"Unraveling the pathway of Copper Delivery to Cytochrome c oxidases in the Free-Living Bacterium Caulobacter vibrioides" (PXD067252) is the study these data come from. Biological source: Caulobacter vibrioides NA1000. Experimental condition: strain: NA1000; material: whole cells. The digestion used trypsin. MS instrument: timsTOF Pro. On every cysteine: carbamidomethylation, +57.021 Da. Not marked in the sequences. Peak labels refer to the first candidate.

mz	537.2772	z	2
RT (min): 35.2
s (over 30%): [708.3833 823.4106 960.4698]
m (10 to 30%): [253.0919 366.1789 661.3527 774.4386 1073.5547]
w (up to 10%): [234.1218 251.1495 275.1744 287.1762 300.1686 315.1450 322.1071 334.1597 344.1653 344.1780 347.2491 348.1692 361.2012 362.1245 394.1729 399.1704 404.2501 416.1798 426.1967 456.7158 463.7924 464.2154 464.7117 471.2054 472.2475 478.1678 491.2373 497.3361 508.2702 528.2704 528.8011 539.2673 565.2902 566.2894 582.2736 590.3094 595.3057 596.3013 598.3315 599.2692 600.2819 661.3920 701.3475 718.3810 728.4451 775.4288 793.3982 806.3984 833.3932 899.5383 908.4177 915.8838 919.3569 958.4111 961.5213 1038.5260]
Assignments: 361.2012 [y2], 508.2702 [y3], 595.3057 [y4], 708.3833 [y5], 823.4106 [y6], 960.4698 [y7], 251.1495 [b2], 366.1789 [b3], 566.2894 [b5], 344.1780 [y2-NH3], 491.2373 [y3-NH3], 806.3984 [y6-NH3], 348.1692 [b3-H2O], 528.2704 [parent-H2O++], 1073.5547 [parent], 253.0919 [HD internal]
Match: LHDLSFWR
Conf.: 0.99
Mods: none; Chemical formula: C51H72N14O12; Calculated mass: 1072.5454 Da; Share of listed intensity explained: 62%; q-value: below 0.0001; Source protein: Sensor protein DivL (divL, Q9RQQ9)